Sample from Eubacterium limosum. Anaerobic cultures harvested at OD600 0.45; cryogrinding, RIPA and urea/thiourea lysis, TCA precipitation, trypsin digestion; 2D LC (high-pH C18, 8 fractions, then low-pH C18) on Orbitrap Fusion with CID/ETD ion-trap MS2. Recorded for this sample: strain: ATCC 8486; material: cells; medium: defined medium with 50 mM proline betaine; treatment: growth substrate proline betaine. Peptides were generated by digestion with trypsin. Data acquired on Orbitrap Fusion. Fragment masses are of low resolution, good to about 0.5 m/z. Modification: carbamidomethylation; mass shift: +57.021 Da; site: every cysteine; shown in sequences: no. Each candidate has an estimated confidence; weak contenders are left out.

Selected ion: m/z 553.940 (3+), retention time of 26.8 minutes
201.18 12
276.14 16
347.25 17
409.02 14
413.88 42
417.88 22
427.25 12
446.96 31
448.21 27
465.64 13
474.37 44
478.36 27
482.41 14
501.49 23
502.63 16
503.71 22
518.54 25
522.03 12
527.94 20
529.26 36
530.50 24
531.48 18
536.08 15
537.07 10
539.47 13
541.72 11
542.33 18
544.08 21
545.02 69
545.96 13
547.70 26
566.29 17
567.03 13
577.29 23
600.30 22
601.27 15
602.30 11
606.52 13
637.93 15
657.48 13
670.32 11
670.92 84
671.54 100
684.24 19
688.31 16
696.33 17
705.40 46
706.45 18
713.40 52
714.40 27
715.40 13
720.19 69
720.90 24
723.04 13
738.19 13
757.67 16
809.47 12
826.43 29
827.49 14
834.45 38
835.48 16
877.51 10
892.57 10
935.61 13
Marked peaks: y(2) (276.14), y(3) (347.25), b(8)++ (413.88), y(7)++ (417.88), y(4) (448.21), y(8)++ (474.37), b(9)++ (478.36), b(5) (529.26), b(10)++ (542.33), y(10)++ (566.29), y(5) (577.29), b(6) (600.30), b(12)++ (657.48), y(6)-NH3 (688.31), y(6) (705.40), y(6) M+1 (706.45), b(7) (713.40), b(7) M+1 (714.40), y(13)++ (738.19), b(14)++ (757.67), b(8) (826.43), b(8) M+1 (827.49), y(7) (834.45), y(7) M+1 (835.48)
Leading candidate: ANEDVALIEQETAEK (confidence 99%)
PTMs: none
Elemental formula: C69H114N18O29
Theoretical neutral mass: 1658.7999 Da
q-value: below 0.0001
Neutral mass: 1658.798 Da
Stretches of unproven order: A1-N2, E3-V5